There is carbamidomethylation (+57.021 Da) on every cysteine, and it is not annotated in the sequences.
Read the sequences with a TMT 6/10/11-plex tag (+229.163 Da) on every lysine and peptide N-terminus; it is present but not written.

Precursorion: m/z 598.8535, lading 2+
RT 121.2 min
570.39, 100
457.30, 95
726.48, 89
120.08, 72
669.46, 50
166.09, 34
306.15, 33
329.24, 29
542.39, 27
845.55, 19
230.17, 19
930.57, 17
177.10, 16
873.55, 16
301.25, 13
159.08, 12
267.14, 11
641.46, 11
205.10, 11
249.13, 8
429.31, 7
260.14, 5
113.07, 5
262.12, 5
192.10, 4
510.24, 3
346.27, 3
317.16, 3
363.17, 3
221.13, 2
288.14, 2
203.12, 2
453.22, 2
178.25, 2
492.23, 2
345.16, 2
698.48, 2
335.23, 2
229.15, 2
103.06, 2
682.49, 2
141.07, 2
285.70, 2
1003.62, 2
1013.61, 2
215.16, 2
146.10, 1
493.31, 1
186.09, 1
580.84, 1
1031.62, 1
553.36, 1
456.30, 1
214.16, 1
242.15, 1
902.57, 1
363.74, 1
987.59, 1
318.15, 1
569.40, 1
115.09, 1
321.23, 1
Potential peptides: {"VQLVGFGTF": 0.99}
Mods: only the fixed ones
Error: +10.1 ppm
Backbone bonds with an ion: 8 of 8
Protein match: Histone family protein DNA-binding protein (Dhaf_0135, B8FZC1)
Location: 42-50
Observed mass: 1195.692 Da
Order taken from the database: none
Identified fragments: 120.08: imm F; 141.07: int. GT-H2O; 159.08: int. GT; 166.09: y1; 177.10: int. GF-CO; 205.10: int. GF; 214.16: int. QL-CO; 230.17: tag ion; 242.15: int. QL; 249.13: y2-H2O; 262.12: int. GFG; 267.14: y2; 301.25: a1; 306.15: y3-H2O; 329.24: b1; 363.17: int. GFGT; 429.31: a2; 453.22: y4-H2O; 457.30: b2; 510.24: y5-H2O; 542.39: a3; 553.36: b3-NH3; 570.39: b3; 641.46: a4; 669.46: b4; 698.48: a5; 726.48: b5; 845.55: a6; 873.55: b6; 902.57: a7; 930.57: b7; 1003.62: a8; 1013.61: b8-H2O; 1031.62: b8

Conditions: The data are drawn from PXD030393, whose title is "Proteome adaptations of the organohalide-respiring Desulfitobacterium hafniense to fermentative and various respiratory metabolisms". The analysed material came from Desulfitobacterium hafniense DCB-2. The sample: strain: DCB-2; material: cells; extract: OFF-Gel peptide fraction; fraction: 06. The digesting enzyme was trypsin. Fragmentation was carried out by HCD, with Orbitrap Fusion Lumos as the instrument.